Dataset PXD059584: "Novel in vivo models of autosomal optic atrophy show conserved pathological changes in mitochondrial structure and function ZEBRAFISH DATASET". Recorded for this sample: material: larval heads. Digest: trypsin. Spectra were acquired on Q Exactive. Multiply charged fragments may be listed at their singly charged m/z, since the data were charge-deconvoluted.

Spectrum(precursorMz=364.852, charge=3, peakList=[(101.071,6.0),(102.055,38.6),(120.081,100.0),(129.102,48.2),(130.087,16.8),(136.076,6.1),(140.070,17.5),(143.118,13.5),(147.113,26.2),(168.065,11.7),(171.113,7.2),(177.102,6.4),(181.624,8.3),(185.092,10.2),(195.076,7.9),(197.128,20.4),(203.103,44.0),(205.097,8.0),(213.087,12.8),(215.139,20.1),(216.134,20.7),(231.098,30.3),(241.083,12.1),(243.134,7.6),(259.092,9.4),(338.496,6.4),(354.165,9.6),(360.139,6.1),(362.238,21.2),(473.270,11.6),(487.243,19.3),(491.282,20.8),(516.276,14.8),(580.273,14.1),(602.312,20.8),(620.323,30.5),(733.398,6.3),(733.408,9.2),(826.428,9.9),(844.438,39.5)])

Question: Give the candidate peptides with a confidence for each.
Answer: TEELEESKK
Confidence in the match: 0.99

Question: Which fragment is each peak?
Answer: imm(E) 102.055 | y1-H2O 129.102 | y1-NH3 130.087 | y1 147.113 | y3^2 181.624 | a2 203.103 | b2-H2O 213.087 | int EL-CO 215.139 | int SK 216.134 | b2 231.098 | int EE-H2O 241.083 | int EL 243.134 | int EE 259.092 | b3 360.139 | y3 362.238 | y4-H2O 473.270 | y8-H2O^2 487.243 | y4 491.282 | y5-H2O 602.312 | y5 620.323 | y6 733.408 | y7-H2O 844.438

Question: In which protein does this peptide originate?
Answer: Myosin heavy chain, fast skeletal muscle (zgc:66156, A0AB32TF38), residues 1386 to 1394; the same sequence is also encoded elsewhere (other genes: 9).

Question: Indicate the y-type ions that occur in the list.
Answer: y1, y3, y4, y5 and y6.

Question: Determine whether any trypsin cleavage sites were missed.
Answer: The sequence shows 1: after K8.